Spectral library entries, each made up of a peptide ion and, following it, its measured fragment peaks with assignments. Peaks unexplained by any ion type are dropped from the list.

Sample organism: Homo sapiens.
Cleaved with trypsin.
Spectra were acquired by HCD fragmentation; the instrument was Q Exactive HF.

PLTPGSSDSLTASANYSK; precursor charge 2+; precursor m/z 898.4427
1585.7408,8% [y16]
1484.6880,69% [y15]
1467.6737,8% [y15-18 iso1]
1466.6713,5% [y15-18]
1387.6312,13% [y14]
1330.6145,7% [y13]
1243.5792,11% [y12]
1156.5433,7% [y11]
1041.5222,21% [y10]
954.4965,8% [y9]
889.4363,12% [p-18^2+]
841.4044,27% [y8]
793.3706,33% [y16^2+]
784.3602,18% [y16-18^2+]
742.8457,76% [y15^2+]
740.3560,18% [y7]
733.8417,10% [y15-18^2+]
669.3204,21% [y6]
582.2885,9% [y5]
511.2523,11% [y4]
444.1728,18% [internal-PGSSD]
397.2079,11% [y3]
373.2086,10% [internal-SLTA]
312.1916,78% [b3]
294.1808,7% [b3-18]
242.1142,6% [internal-PGS]
234.1447,16% [y2]
215.1387,17% [internal-LT]
211.1440,100% [b2]
199.1071,5% [internal-TP]
183.1492,54% [a2]
171.1127,5% [internal-TP-28]
155.0813,5% [internal-PG]
147.1128,13% [y1]
136.0757,9% [Imm-Y]
130.0864,7% [y1-17]
129.1024,10% [y1-18]
Certainty: 99%